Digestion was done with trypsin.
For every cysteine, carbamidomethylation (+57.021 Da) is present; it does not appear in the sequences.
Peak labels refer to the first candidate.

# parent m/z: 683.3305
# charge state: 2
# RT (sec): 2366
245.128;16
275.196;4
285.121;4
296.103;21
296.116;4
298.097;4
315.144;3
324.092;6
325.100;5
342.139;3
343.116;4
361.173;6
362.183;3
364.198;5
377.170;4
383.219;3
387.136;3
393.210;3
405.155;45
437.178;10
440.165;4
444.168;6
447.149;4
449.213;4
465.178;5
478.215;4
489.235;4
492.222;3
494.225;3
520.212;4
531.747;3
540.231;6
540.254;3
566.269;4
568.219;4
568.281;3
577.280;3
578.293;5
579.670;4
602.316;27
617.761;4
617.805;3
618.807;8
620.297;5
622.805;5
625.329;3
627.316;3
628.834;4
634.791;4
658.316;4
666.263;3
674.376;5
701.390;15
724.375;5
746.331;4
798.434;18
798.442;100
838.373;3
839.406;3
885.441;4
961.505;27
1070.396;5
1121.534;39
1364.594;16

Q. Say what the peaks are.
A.
- y3 +GER, 361.173
- y4 +Q, 489.235
- y5 +I, 602.316
- y6 +V, 701.390
- y7 +P, 798.442
- y8 +Y, 961.505
- y9 +C, 1121.534
- y10++ +I, 617.805
- b2 +MI, 245.128
- b3 +C, 405.155
- b4 +Y, 568.219
- b6-H2O, 746.331
- a3, 377.170
- ICY internal, 437.178
- CYPV internal, 520.212

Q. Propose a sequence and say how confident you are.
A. {"MICYPVIQGER": "99%"}